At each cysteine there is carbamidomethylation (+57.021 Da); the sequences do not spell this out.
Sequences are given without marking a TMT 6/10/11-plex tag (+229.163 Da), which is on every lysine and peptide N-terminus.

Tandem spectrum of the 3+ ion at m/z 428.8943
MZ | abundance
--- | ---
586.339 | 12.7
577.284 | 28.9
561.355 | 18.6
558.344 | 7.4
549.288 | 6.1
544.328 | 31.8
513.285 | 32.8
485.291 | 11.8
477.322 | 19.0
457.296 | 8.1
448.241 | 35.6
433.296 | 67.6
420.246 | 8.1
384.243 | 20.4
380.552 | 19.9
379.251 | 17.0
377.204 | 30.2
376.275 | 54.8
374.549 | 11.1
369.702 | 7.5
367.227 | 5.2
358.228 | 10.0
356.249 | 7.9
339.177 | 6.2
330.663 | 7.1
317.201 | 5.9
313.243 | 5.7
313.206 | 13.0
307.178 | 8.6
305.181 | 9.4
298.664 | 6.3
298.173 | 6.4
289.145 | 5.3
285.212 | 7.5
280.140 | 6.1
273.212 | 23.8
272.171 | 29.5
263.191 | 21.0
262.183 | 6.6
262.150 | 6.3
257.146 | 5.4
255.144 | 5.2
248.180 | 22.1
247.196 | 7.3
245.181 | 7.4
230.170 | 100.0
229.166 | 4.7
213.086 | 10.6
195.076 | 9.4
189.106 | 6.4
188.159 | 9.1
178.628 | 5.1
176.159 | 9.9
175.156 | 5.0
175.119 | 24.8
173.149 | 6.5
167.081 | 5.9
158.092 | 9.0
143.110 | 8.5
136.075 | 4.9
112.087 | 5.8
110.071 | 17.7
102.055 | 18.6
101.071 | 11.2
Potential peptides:
- M(ox)AEM(ox)QGK: 99%
Precursor error: -0.7 ppm | Bond coverage: 6 of 6 | Neutral mass: 1283.661 Da | Order not shown by the fragments: none
Annotation: intact tag (230.170); y2 (433.296); y1 (376.275); b2 (448.241); b3-CH4SO (513.285); y3-NH3 (544.328); b1 (377.204); b3 (577.284); b2-CH4SO (384.243); y3 (561.355); imm(E) (102.055); imm(Q) (101.071); a2 (420.246); a3 (549.288)

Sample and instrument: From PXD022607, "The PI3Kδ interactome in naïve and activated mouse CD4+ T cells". Taxonomy: Mus musculus. The sample: material: CD4+ T cell blasts; extract: streptavidin affinity purification; mixed: p110δ-AviTag vs control pull-down, unstimulated vs TCR-stimulated. Enzyme: trypsin. The peptide ions were fragmented by HCD; the mass spectrometer was Q Exactive Plus.